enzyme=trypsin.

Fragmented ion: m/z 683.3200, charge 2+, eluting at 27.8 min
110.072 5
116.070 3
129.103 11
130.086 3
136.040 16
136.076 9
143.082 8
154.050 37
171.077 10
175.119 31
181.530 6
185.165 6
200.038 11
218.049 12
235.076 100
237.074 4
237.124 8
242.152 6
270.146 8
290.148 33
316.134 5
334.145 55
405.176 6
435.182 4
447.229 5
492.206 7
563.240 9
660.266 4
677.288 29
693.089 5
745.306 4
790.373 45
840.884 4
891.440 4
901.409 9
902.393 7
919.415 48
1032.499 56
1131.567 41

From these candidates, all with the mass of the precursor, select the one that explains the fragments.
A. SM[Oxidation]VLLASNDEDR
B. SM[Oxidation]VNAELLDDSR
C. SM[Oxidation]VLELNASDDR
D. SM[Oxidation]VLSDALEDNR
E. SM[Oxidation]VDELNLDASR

(C)
Looking at matched b and y ions, we get 8 for A, 6 for B, 13 for C, 7 for D and 5 for E.

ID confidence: 0.99
Peak labels: 171.077 is b2-CH4SO, 175.119 is y1, 235.076 is b2, 270.146 is b3-CH4SO, 290.148 is y2, 316.134 is b3-H2O, 334.145 is b3, 405.176 is y3, 447.229 is b4, 492.206 is y4, 563.240 is y5, 660.266 is y6-NH3, 677.288 is y6, 790.373 is y7, 901.409 is y8-H2O, 902.393 is y8-NH3, 919.415 is y8, 1032.499 is y9, 1131.567 is y10